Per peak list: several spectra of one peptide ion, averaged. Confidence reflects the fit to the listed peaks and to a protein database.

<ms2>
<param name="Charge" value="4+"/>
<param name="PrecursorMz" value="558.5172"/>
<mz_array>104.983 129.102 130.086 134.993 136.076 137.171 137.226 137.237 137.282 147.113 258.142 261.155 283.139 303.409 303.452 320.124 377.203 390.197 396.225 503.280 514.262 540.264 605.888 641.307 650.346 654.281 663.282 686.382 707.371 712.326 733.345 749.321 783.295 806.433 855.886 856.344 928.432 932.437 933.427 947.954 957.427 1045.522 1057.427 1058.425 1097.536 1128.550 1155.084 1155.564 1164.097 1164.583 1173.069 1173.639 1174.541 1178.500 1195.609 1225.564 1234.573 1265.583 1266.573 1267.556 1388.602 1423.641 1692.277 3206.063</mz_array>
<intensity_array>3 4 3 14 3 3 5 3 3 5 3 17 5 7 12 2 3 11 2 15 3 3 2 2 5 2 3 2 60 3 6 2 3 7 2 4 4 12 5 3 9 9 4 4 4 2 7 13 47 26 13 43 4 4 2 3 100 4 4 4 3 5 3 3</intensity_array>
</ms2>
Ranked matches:
1) SSYPGQITGNM[+15.9949]IC[+57.0215]VGFLEGGK (very strong, 99%)
Modifications: oxidation on M11 and carbamidomethylation on C13 | Matched intensity: 28% | Bonds covered: 9 of 20 | Residues the ladder does not order: S1-I7, T8-I12
Marked peaks: 147.113: y(1), 261.155: y(3), 390.197: y(4), 503.280: y(5), 650.346: y(6), 707.371: y(7), 806.433: y(8), 733.345: b(7), 1265.583: b(12), 129.102: y(1)-H2O, 130.086: y(1)-NH3, 320.124: b(3)-H2O, 283.139: int(PGQ), 396.225: int(PGQI), 136.076: Imm-Y, 1266.573: b(12) 13C, 1267.556: b(12) 13C2

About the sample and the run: Organism(s): Escherichia coli. For these spectra the fragmentation method was HCD.